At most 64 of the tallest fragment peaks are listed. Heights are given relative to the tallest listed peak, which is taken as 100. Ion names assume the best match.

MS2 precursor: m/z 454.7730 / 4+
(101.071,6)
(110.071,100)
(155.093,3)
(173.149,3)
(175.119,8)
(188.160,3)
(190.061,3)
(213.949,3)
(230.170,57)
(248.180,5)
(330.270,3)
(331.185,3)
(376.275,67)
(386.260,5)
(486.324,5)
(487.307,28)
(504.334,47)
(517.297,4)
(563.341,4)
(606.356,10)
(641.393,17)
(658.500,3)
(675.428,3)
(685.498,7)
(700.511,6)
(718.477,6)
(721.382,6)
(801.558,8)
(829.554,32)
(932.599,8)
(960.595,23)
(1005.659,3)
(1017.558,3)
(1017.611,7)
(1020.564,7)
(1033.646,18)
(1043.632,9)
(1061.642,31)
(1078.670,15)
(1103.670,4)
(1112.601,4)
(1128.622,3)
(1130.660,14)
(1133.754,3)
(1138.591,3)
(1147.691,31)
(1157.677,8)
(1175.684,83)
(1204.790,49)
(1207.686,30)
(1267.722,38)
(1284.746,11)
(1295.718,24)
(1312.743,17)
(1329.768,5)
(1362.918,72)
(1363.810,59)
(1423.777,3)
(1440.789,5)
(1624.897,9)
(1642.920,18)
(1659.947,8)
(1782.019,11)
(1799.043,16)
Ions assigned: imm. Q = 101.071, imm. H = 110.071, intact tag = 230.170, y1 = 376.275, y2-H2O = 486.324, y2-NH3 = 487.307, y2 = 504.334, y3 = 641.393, b2 = 700.511, a3 = 801.558, b3 = 829.554, a4 = 932.599, b4 = 960.595, a5 = 1033.646, b5-H2O = 1043.632, b5 = 1061.642, a6 = 1147.691, b6-H2O = 1157.677, b6 = 1175.684, a7 = 1284.746, b7-NH3 = 1295.718, b7 = 1312.743, b8-NH3 = 1423.777, b8 = 1440.789
Likeliest peptide: (tmt)-LK(tmt)EMTNHQK(tmt) - 0.99
Modifications: a TMT 6/10/11-plex tag on the N-terminus, a TMT 6/10/11-plex tag on K2 and a TMT 6/10/11-plex tag on K9; Chemical formula: C71[13C]12H141N18[15N]3O21S; Precursor mass error: -0.9 ppm; Backbone bonds with an ion: 7 of 8; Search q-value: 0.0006; Protein match: Kinesin-1 heavy chain (KIF5B, P33176); Measured neutral mass: 1815.063 Da; Stretches of unproven order: L1-K2

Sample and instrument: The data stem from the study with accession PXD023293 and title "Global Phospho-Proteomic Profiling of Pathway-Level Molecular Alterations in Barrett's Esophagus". Sampled organism(s): Homo sapiens. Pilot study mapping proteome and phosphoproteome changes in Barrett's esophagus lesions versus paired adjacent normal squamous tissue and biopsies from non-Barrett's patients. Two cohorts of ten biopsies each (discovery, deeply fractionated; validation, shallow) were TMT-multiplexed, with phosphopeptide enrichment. Experimental condition: material: esophageal biopsy; multiplexed: Barrett's esophagus, paired adjacent normal and non-Barrett's control biopsies. The proteins underwent trypsin digestion. The mass spectrometer was Q Exactive HF-X. Charge deconvolution was applied to those fragments whose charge was readable.